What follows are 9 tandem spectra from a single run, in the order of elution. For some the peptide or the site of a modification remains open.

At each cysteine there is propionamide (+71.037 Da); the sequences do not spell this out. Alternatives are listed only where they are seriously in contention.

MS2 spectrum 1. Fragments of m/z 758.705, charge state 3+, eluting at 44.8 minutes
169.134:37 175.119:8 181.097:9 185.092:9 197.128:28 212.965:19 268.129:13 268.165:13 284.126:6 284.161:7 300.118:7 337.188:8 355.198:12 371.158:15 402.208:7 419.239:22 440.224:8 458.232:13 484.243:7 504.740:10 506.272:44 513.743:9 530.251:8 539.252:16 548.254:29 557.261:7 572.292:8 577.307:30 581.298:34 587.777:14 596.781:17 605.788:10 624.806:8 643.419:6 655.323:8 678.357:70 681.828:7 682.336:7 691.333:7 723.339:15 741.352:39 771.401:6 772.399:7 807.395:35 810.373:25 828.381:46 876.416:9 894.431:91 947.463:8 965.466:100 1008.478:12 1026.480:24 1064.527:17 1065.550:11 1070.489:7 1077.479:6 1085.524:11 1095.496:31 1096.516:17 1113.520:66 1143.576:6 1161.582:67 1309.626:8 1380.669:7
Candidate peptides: {"E(+14.02)SARPADSPTSPVASETASPFR": "85%"}
Modifications: methylation on E1; Theoretical neutral mass: 2273.0924 Da; Measured neutral mass: 2273.093 Da; Order not fixed by the main ion series: E1-R4, P5-D7, P9-T10, P20-F21
Assigned peaks: 169.13 (internal-PV-CO) | 175.12 (y1) | 185.09 (internal-SP) | 197.13 (internal-PV) | 268.17 (internal-PVA) | 284.13 (b3-H2O) | 284.16 (internal-SPV) | 300.12 (internal-DSP) | 355.20 (internal-SPVA) | 371.16 (internal-PADS) | 402.21 (y3-NH3) | 419.24 (y3) | 440.22 (b4-H2O) | 458.23 (b4) | 504.74 (b10-H2O++) | 506.27 (y4) | 513.74 (b10++) | 548.25 (b11-H2O++) | 557.26 (b11++) | 572.29 (y11-H2O++) | 577.31 (y5) | 581.30 (y11++) | 596.78 (b12-H2O++) | 605.79 (b12++) | 624.81 (y12++) | 655.32 (b13++) | 678.36 (y6) | 681.83 (b14-H2O++) | 682.34 (b14-NH3++) | 723.34 (b7-H2O) | 741.35 (b7) | 807.40 (y7) | 810.37 (b8-H2O) | 828.38 (b8) | 876.42 (y8-H2O) | 894.43 (y8) | 947.46 (y9-H2O) | 965.47 (y9) | 1008.48 (b10-H2O) | 1026.48 (b10) | 1064.53 (y10) | 1085.52 (a11) | 1095.50 (b11-H2O) | 1113.52 (b11) | 1143.58 (y11-H2O) | 1161.58 (y11) | 1309.63 (b13) | 1380.67 (b14)

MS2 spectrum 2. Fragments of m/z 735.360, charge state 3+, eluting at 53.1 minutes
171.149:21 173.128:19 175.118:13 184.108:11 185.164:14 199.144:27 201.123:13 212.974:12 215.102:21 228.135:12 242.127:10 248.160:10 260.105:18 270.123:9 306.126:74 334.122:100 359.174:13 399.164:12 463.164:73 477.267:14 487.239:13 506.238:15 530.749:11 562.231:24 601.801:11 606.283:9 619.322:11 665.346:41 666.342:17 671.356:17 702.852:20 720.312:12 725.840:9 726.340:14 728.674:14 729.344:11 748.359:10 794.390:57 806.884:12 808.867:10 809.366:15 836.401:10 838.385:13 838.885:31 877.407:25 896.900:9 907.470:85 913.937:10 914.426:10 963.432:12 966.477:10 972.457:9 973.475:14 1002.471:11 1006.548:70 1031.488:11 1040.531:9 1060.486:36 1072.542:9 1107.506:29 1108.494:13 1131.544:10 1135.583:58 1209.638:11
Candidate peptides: {"SISSSNPDLAVAPGSVDDEVSR via the M+2 peak": "90%"}
Modifications: none; Theoretical neutral mass: 2201.0448 Da; Measured neutral mass: 2203.058 Da (M+2 peak); Order not fixed by the main ion series: S1-I2, S5-A10, V11-A12, G14-V16, D17-S21
Assigned peaks: 173.13 (a2) | 175.12 (y1) | 201.12 (b2) | 530.75 (y10++) | 720.31 (y6) | 728.67 (parent-H2O+++) | 914.43 (y18++) | 963.43 (y9) | 972.46 (b10) | 1060.49 (y10)

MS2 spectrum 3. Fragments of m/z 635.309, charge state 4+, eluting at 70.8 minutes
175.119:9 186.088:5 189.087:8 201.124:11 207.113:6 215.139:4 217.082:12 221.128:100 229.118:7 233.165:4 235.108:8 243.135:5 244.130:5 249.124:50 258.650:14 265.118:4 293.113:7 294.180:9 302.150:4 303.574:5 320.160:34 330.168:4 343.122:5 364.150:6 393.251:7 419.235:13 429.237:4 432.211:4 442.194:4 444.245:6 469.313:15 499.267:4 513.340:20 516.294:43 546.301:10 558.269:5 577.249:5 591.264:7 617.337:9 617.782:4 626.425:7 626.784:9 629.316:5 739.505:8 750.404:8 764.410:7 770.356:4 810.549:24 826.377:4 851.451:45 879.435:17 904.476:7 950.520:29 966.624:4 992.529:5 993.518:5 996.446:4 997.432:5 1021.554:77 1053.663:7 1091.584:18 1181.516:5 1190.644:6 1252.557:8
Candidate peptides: {"VTYHPDGPEGQAYEIDFTPPFR via the M+2 peak": "90%"}
Modifications: none; Theoretical neutral mass: 2535.1707 Da; Measured neutral mass: 2537.207 Da (M+2 peak); Order not fixed by the main ion series: V1-T2, Y3-G7, P8-E9, G10-Q11, Y13-E14, P20-F21
Assigned peaks: 175.12 (y1) | 201.12 (b2) | 258.65 (y4++) | 364.15 (internal-AYE) | 419.24 (y3) | 499.27 (y4-NH3) | 516.29 (y4) | 591.26 (b11++) | 617.34 (y5) | 617.78 (b12-H2O++) | 626.78 (b12++) | 764.41 (y6) | 770.36 (b7) | 879.44 (y7) | 992.53 (y8) | 996.45 (b9) | 1181.52 (b11) | 1252.56 (b12)

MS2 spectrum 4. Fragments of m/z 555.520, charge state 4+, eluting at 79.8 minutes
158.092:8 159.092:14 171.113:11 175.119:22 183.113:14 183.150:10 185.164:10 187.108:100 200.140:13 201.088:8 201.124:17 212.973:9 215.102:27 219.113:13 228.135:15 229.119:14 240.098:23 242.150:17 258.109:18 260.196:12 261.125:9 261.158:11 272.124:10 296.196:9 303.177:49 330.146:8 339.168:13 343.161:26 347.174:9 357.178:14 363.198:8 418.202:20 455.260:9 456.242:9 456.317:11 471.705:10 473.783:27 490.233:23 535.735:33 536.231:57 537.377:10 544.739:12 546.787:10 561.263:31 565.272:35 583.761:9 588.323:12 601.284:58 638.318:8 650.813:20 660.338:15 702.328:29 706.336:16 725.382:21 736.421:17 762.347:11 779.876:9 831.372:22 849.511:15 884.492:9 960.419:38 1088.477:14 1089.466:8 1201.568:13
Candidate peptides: {"DVQFAVEQVLQEEHFDAGR via the M+2 peak": "98%"}
Modifications: none; Theoretical neutral mass: 2216.0498 Da; Measured neutral mass: 2218.051 Da (M+2 peak); Order not fixed by the main ion series: D1-V2, E7-Q8, A17-G18
Assigned peaks: 158.09 (y1-NH3) | 171.11 (internal-AV) | 175.12 (y1) | 187.11 (a2) | 200.14 (internal-VQ-CO) | 201.12 (internal-VE-CO) | 215.10 (b2) | 219.11 (internal-FA) | 228.14 (internal-VQ) | 229.12 (internal-VE) | 240.10 (internal-EQ-H2O) | 242.15 (internal-LQ) | 258.11 (internal-EQ) | 303.18 (y3) | 339.17 (internal-VEQ-H2O) | 343.16 (b3) | 347.17 (internal-QFA) | 357.18 (internal-VEQ) | 418.20 (y4) | 456.24 (internal-VEQV) | 471.71 (y8-H2O++) | 490.23 (b4) | 535.74 (y9-H2O++) | 536.23 (y9-NH3++) | 544.74 (y9++) | 561.26 (b5) | 565.27 (y5) | 601.28 (y10++) | 650.81 (y11++) | 660.34 (b6) | 702.33 (y6) | 706.34 (y12-NH3++) | 831.37 (y7) | 960.42 (y8) | 1088.48 (y9) | 1201.57 (y10)

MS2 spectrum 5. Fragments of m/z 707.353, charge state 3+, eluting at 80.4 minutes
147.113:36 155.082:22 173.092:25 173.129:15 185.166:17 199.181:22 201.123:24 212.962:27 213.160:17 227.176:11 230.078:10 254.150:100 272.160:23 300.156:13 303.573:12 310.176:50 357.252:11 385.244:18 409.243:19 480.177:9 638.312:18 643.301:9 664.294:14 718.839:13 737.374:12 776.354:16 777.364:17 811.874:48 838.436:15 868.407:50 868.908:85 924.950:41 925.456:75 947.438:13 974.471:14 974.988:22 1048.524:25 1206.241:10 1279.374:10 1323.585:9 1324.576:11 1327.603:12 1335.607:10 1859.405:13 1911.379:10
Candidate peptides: {"ATVLLADINDFSTVNDVYK, carrying a sodium ion in place of a proton (+21.982 Da) at an undetermined site": "90%"}
Measured neutral mass: 2119.037 Da
Assigned peaks: 147.11 (y1) | 155.08 (b2-H2O) | 173.09 (b2) | 173.13 (internal-TV-CO) | 185.17 (internal-VL-CO) | 199.18 (internal-LL-CO) | 201.12 (internal-TV) | 213.16 (internal-VL) | 227.18 (internal-LL) | 230.08 (internal-ND) | 254.15 (b3-H2O) | 272.16 (b3) | 300.16 (internal-LAD) | 310.18 (y2) | 357.25 (a4) | 385.24 (b4) | 409.24 (y3) | 638.31 (y5) | 718.84 (y12++) | 737.37 (y6) | 776.35 (y13++) | 811.87 (y14++) | 838.44 (y7) | 868.41 (y15++) | 868.91 (y15++ isotope) | 924.95 (y16++) | 925.46 (y8) | 974.47 (y17++) | 1048.52 (b10) | 1323.59 (y11)

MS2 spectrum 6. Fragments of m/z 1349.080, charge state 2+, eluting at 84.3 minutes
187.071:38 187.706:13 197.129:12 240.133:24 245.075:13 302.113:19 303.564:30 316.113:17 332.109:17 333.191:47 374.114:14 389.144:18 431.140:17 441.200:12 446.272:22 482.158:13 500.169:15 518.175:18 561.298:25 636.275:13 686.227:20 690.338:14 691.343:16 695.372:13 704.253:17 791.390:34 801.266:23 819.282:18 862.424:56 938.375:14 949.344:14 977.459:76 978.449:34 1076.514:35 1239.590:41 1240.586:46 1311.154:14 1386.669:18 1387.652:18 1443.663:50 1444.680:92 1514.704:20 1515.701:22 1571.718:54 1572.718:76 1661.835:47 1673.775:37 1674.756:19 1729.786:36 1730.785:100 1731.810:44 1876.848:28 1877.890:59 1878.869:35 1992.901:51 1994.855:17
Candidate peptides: {"GEEDSWDFGTGAGFYVDATEDLWK via the M+2 peak": "99%"}
Modifications: none; Theoretical neutral mass: 2694.1398 Da; Measured neutral mass: 2696.145 Da (M+2 peak); Order not fixed by the main ion series: G1-E2, G9-T10, W23-K24
Assigned peaks: 187.07 (b2) | 245.08 (internal-ED) | 302.11 (internal-WD) | 316.11 (b3) | 332.11 (internal-EDS) | 333.19 (y2) | 374.11 (internal-EED) | 389.14 (internal-DSW) | 431.14 (b4) | 446.27 (y3) | 500.17 (b5-H2O) | 518.18 (b5) | 561.30 (y4) | 690.34 (y5) | 691.34 (y5 isotope) | 704.25 (b6) | 791.39 (y6) | 801.27 (b7-H2O) | 819.28 (b7) | 862.42 (y7) | 977.46 (y8) | 1076.51 (y9) | 1239.59 (y10) | 1240.59 (y10 isotope) | 1386.67 (y11) | 1443.66 (y12) | 1514.70 (y13) | 1515.70 (y13 isotope) | 1571.72 (y14) | 1572.72 (y14 isotope) | 1729.79 (y16) | 1730.79 (y16 isotope) | 1876.85 (y17)

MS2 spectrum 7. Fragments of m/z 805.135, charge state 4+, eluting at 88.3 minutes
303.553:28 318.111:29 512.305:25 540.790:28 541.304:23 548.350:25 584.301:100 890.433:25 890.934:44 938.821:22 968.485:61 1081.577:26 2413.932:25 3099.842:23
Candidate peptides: {"ALIDMYSEGVEDLGEMIMHLPLCPPDQK via the M+2 peak": "60%"}
Measured neutral mass: 3216.511 Da (M+2 peak)
Assigned peaks: 318.11 (internal-GEM) | 584.30 (y5) | 890.43 (y15++) | 890.93 (y15++ isotope) | 968.49 (y8) | 1081.58 (y9)

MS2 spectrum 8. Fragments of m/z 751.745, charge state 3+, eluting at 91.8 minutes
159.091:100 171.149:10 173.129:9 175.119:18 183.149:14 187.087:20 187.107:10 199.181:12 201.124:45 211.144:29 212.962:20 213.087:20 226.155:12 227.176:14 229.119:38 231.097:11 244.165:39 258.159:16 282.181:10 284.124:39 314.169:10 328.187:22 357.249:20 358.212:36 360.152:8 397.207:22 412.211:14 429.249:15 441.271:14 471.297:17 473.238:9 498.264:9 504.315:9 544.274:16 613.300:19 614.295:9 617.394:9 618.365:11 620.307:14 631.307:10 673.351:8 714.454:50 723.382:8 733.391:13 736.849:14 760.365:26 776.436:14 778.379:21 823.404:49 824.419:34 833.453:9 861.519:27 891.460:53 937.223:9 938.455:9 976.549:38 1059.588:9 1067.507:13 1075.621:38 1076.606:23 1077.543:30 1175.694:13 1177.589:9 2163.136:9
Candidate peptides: {"DPALFSFLWVVDFPLFLPK via the M+2 peak": "99%"}
Modifications: none; Theoretical neutral mass: 2250.2129 Da; Measured neutral mass: 2252.213 Da (M+2 peak); Order not fixed by the main ion series: D1-P2, P18-K19
Assigned peaks: 159.09 (W immonium) | 183.15 (internal-PL-CO) | 211.14 (internal-PL) | 213.09 (b2) | 226.16 (y2-H2O) | 244.17 (y2) | 282.18 (internal-PAL) | 284.12 (b3) | 314.17 (internal-VVD) | 357.25 (y3) | 358.21 (internal-FPL) | 360.15 (internal-DFP) | 397.21 (b4) | 429.25 (internal-PALF) | 471.30 (internal-PLFL) | 473.24 (internal-DFPL) | 504.32 (y4) | 544.27 (b5) | 613.30 (b6-H2O) | 617.39 (y5) | 631.31 (b6) | 714.45 (y6) | 760.37 (b7-H2O) | 778.38 (b7) | 861.52 (y7) | 891.46 (b8) | 976.55 (y8) | 1059.59 (y18-H2O++) | 1075.62 (y9) | 1077.54 (b9)

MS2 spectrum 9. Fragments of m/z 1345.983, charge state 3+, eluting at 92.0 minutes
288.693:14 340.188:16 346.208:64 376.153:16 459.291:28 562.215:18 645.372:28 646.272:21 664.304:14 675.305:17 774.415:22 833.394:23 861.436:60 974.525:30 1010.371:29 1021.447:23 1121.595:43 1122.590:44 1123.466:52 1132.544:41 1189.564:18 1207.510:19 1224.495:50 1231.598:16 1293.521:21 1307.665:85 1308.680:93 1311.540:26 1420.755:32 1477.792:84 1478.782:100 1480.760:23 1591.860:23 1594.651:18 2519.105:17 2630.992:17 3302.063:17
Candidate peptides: {"DM(+15.99)LGEEGDFITSPEISQMFGELLGIWFISEWIAAGK via the M+3 peak": "85%"}
Modifications: oxidation on M2; Theoretical neutral mass: 4031.9213 Da; Measured neutral mass: 4034.927 Da (M+3 peak); Order not fixed by the main ion series: D1-L3, G4-E5, E6-F9, P13-L23, A33-K36
Assigned peaks: 340.19 (internal-PEI) | 346.21 (y4) | 376.15 (b3) | 459.29 (y5) | 562.22 (b5) | 645.37 (y6) | 774.42 (y7) | 861.44 (y8) | 974.53 (y9) | 1010.37 (b9) | 1121.60 (y10) | 1122.59 (y10 isotope) | 1123.47 (b10) | 1224.50 (b11) | 1293.52 (b12-H2O) | 1307.67 (y11) | 1308.68 (y11 isotope) | 1311.54 (b12) | 1420.76 (y12) | 1477.79 (y13)

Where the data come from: The sample is from Bos taurus. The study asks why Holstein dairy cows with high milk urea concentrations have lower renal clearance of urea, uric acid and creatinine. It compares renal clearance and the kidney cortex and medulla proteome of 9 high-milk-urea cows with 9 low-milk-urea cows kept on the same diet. Conditions of this sample: strain: German Holstein; material: kidney cortex and medulla; medium: total mixed ration, 15% crude protein. Protease used: trypsin. MS/MS acquired on Q Exactive HF.